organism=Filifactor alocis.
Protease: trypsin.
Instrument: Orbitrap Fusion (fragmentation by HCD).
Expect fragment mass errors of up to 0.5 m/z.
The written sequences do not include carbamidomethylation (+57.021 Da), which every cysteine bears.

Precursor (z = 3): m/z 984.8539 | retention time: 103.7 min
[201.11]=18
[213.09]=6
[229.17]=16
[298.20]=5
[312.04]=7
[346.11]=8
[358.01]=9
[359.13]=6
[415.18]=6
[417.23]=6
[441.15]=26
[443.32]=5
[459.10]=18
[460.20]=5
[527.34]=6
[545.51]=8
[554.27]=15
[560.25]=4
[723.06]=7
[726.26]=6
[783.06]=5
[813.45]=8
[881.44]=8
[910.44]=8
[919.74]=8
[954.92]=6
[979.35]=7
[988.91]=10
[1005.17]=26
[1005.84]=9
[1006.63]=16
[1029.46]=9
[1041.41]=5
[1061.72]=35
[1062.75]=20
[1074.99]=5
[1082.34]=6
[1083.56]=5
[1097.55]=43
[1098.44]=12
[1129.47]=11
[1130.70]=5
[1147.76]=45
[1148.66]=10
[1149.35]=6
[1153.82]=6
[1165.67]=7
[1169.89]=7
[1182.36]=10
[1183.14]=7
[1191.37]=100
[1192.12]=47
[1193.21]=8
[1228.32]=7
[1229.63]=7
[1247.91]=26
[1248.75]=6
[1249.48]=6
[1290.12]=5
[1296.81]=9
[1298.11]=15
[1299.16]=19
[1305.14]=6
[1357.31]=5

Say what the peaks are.
1191.37: y24++ | 1147.76: y23++ | 1097.55: y22++ | 1061.72: y21++ | 441.15: y5-H2O or b4-H2O | 1247.91: y25++ or b24++ | 1005.17: y20++ | 459.10: b4 or y5 | 201.11: a2 or y2-NH3 | 1298.11: y26++ | 554.27: b5-H2O | 1129.47: y11 | 358.01: b3 | 346.11: y4 | 954.92: y19++ | 560.25: y6

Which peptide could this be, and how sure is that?
DLETISTAITAAETGHLVMSTLHTIGAAK
Assignment confidence: very high

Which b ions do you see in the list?
b3.

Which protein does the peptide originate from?
Twitching motility protein (HMPREF0389_00425, D6GS69), residues 208 to 236.

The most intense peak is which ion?
m/z 1191.37 = y24++; the last 24 residues (STAITAAETGHLVMSTLHTIGAAK), charge 2+.

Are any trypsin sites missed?
The peptide contains none.